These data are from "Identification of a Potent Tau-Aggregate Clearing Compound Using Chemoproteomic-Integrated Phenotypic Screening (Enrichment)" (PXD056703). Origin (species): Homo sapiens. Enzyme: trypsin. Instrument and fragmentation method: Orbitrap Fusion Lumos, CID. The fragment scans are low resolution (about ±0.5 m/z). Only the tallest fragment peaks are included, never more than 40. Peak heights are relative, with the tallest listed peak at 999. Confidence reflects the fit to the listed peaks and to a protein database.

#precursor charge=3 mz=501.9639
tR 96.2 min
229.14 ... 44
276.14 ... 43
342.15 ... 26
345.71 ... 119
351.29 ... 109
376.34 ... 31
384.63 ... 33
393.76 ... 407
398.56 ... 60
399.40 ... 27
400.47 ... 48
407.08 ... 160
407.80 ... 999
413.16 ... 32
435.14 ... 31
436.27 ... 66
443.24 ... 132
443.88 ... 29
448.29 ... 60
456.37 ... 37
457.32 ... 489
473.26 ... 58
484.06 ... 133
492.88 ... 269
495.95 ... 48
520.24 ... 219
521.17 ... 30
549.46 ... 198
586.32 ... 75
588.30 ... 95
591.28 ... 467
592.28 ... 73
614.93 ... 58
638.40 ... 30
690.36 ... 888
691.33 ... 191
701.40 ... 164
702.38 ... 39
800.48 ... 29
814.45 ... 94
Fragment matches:
407.80: b5++
690.36: y6+
457.32: b6++
591.28: y5+
492.88: b7++
520.24: y4+
549.46: b8++
691.33: y6+ iso1
701.40: b4+
407.08: y3+
484.06: b7-H2O++ or b7-NH3++
345.71: y6++
351.29: b4++
814.45: b5+
586.32: b3+
592.28: y5+ iso1
614.93: b9++
229.14: b2+
276.14: y2+
702.38: b4+ iso1
521.17: y4+ iso1
638.40: y9++
Possible identities:
1) LDK[+229.1629]DIVALMTR | secure, 99%
PTMs: a TMT 6/10/11-plex tag on K3
Formula: C63[13C]4H119N16[15N]O19S
Mass error: +0.4 ppm
Matched intensity: 80%
Bond coverage: 8 of 10
From protein: DNA topoisomerase 2-beta (TOP2B, Q02880)
Residues: 252-262
Species: Homo sapiens
Precursor neutral mass: 1502.870 Da